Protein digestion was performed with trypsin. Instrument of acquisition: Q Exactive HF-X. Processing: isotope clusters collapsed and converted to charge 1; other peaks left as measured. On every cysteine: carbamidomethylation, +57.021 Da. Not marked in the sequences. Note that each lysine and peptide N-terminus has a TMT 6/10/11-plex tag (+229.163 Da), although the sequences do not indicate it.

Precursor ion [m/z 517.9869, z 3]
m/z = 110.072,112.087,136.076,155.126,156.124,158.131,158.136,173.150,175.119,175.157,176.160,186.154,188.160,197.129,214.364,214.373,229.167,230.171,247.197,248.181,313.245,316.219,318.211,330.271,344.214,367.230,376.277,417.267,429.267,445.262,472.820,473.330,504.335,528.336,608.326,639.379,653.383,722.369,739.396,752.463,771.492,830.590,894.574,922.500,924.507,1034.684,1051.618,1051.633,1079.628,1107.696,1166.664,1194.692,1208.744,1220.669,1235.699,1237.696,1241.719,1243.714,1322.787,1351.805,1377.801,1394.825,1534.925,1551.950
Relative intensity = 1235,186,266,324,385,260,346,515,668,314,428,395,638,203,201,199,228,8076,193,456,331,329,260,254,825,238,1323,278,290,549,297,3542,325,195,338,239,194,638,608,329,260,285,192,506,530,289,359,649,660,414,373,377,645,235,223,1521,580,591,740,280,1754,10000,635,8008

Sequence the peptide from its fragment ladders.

Precursor m/z 517.9869 at 3+ works out to 1550.939 Da neutral mass.

y-ion ladder, read starting at the C-terminus, from H2O plus a proton (19.018):
y1 376.277: +357.259 = K(+229.16)
y2 473.330: +97.053 = P
y3 830.590: +357.260 = K(+229.16)
y5 1107.696: +277.106 = perhaps N + Y (order unknown)
y6 1208.744: +101.048 = T
Last y -> MH+ (whole peptide): 343.20 = N with the terminal +229.16

b series | from N-terminus | start H+ (1.007):
b1 344.214: +343.207 = N with the terminal +229.16
b2 445.262: +101.048 = T
b3 608.326: +163.064 = Y
b4 722.369: +114.043 = N
b5 1079.628: +357.259 = K(+229.16)
Step from the last b ion to MH+ less water: 454.31 = perhaps K(+229.16) + P (order unknown)

The matched peptide is NTYNKPK, calculated mass 1550.939 Da.

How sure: 99%
Assignments:
136.076,Y immonium
230.171,cleaved tag
316.219,a1+
344.214,b1+
376.277,y1+
417.267,a2+
445.262,b2+
472.820,y4++
473.330,y2+
608.326,b3+
722.369,b4+
830.590,y3+
1051.633,a5+
1079.628,b5+
1107.696,y5+
1208.744,y6+
1551.950,prec+